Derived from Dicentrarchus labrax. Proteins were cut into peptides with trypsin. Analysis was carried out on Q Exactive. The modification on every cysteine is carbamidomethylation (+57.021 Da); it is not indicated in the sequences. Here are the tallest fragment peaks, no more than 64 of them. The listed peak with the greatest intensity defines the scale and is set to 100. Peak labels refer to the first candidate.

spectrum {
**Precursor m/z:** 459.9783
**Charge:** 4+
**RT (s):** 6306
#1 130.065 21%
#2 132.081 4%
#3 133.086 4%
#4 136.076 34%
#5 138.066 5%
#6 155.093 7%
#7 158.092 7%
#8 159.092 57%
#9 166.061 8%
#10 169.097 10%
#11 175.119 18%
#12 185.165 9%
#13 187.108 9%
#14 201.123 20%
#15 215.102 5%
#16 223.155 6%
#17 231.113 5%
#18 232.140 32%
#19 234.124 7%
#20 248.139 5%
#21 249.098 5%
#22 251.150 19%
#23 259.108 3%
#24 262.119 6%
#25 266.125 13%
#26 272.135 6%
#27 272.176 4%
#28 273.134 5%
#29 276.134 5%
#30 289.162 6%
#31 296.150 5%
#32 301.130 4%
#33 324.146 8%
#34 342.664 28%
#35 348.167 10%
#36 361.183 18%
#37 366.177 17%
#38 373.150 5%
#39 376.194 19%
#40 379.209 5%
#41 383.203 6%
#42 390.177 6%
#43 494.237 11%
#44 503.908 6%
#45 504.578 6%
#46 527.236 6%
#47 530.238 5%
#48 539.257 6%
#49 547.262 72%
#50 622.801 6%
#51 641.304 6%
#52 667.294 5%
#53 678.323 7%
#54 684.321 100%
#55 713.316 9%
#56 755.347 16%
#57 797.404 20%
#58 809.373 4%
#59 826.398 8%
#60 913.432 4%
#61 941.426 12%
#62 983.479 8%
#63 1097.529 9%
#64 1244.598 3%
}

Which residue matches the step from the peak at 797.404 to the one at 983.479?
Difference 186.075, in line with tryptophan (W) (residue mass 186.079).

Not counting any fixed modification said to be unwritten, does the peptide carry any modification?
The answer is no.

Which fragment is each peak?
158.09 (y1-NH3), 159.09 (immonium W), 175.12 (y1), 187.11 (a2), 215.10 (b2), 223.16 (internal-LH-CO), 232.14 (y2), 234.12 (internal-FN-CO), 248.14 (internal-QF-CO), 251.15 (internal-LH), 262.12 (internal-FN), 266.13 (internal-HQ), 273.13 (internal-NW-CO), 276.13 (internal-QF), 296.15 (internal-HW-CO), 301.13 (internal-NW), 324.15 (internal-HW), 342.66 (y5++), 361.18 (y3), 366.18 (internal-DLH), 373.15 (internal-WEG), 379.21 (internal-LHQ), 390.18 (internal-QFN), 494.24 (internal-DLHQ), 503.91 (y11+++), 527.24 (internal-HQFN), 530.24 (y4-NH3), 547.26 (y4), 622.80 (y9++), 667.29 (y5-NH3), 678.32 (y10-NH3++), 684.32 (y5), 797.40 (y6), 983.48 (y7), 1097.53 (y8), 1244.60 (y9)

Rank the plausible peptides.
VDLHQFNWIHWEGR
Estimated confidence: 0.99

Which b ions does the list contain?
b2.

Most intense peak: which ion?
That's y5 at m/z 684.321, in other words the last 5 residues (HWEGR), charge 1+.

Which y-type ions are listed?
y1, y2, y3, y4, y5, y6, y7, y8, y9 and y11.

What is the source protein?
Carbohydrate kinase PfkB domain-containing protein (khk, A0A8P4FYJ3), residues 174 to 187.